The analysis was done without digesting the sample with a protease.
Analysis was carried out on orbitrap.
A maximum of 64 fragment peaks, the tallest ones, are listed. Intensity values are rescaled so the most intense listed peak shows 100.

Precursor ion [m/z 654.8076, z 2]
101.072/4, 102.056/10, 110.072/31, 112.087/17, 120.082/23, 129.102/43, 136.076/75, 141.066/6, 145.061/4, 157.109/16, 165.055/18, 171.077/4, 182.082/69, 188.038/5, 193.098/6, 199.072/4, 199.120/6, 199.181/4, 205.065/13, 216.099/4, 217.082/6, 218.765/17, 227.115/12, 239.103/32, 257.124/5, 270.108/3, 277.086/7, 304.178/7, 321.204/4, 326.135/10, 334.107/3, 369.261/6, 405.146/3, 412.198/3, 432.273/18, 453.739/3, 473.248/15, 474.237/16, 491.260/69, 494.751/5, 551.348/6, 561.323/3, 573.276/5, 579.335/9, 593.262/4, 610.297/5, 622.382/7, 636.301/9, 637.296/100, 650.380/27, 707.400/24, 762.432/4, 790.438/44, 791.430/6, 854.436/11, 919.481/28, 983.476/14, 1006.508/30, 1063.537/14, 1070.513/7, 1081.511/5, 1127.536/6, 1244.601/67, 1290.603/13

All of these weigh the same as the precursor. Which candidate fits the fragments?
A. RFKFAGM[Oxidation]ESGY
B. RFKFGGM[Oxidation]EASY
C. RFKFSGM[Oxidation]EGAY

A - RFKFAGM[Oxidation]ESGY. Matching the b and y ions to the spectrum gives 12 for A, 5 for B and 5 for C.

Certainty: 0.99
Assignments:
mz,ion
182.08,y1
239.10,y2
326.14,y3
304.18,b2
432.27,b3
579.34,b4
650.38,b5
707.40,b6
854.44,b7
983.48,b8
1070.51,b9
1127.54,b10
790.44,b7-CH4SO
919.48,b8-CH4SO
1006.51,b9-CH4SO
1063.54,b10-CH4SO
551.35,a4
622.38,a5
334.11,internal GM[Oxidation]E
405.15,internal AGM[Oxidation]E
102.06,imm. E
112.09,imm. R-NH3
120.08,imm. F
136.08,imm. Y